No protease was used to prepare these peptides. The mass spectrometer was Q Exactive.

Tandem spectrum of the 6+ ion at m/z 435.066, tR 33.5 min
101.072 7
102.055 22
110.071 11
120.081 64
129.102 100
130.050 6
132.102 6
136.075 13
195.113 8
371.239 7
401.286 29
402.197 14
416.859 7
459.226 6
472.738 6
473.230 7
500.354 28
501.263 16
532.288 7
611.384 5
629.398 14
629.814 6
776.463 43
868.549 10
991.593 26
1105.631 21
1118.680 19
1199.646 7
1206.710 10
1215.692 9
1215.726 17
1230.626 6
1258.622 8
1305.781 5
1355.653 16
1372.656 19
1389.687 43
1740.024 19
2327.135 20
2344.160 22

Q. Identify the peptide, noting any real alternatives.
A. SGKEVKGEEKGENQNSKFEVRLL
Conf.: 99%
Other contenders: none in contention

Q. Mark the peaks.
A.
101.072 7 imm(Q)
102.055 22 imm(E)
110.071 11 unassigned
120.081 64 imm(F)
129.102 100 unassigned
130.050 6 unassigned
132.102 6 y1
136.075 13 unassigned
195.113 8 unassigned
371.239 7 unassigned
401.286 29 y3
402.197 14 b4
416.859 7 unassigned
459.226 6 unassigned
472.738 6 b9++
473.230 7 unassigned
500.354 28 y4
501.263 16 b5
532.288 7 FEVR internal
611.384 5 y5-H2O
629.398 14 y5
629.814 6 b12++
776.463 43 y6
868.549 10 unassigned
991.593 26 y8
1105.631 21 y9
1118.680 19 unassigned
1199.646 7 unassigned
1206.710 10 unassigned
1215.692 9 y10-H2O
1215.726 17 unassigned
1230.626 6 a12
1258.622 8 b12
1305.781 5 unassigned
1355.653 16 b13-NH3
1372.656 19 b13
1389.687 43 unassigned
1740.024 19 unassigned
2327.135 20 unassigned
2344.160 22 b21-NH3

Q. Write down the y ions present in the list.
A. y1, y3, y4, y5, y6, y8 and y9.

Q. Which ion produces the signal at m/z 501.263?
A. m/z 501.263 corresponds to b5, i.e. the first 5 residues (SGKEV), charge 1+.

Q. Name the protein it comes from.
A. Secretogranin-1 (Chgb, P16014), residues 64 to 86.

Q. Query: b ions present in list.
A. b4, b5, b9, b12 and b13.